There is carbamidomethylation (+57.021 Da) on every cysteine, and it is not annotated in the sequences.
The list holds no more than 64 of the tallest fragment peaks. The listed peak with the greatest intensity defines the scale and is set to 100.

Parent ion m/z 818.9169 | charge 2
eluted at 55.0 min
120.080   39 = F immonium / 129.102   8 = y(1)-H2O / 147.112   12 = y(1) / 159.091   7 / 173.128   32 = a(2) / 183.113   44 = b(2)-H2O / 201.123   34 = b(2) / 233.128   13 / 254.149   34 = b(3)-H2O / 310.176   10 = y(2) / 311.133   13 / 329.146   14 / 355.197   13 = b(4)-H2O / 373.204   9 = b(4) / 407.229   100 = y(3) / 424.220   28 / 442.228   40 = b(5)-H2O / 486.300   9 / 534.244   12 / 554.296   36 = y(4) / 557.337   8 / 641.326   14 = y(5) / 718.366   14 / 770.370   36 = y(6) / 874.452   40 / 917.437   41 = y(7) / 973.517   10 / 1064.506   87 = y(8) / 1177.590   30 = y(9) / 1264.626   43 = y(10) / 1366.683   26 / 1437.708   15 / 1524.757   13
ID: ISATSIFFESFPYK (99%)
Molecular formula: C80H113N15O22
Matched intensity: 75%
Cleavages seen: 11 of 13
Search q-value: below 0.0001
Source protein: Serine hydroxymethyltransferase (NEZAVI_LOCUS2995, A0A9P0H211)
Taxon: Nezara viridula

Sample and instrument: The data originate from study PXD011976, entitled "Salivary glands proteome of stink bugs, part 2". This one is from Nezara viridula. Conditions of this sample: material: salivary glands; sex and stage: mature female; extract: soluble protein extract, trypsin digest. Digestion protease: trypsin. Note that the instrument was Q Exactive Plus.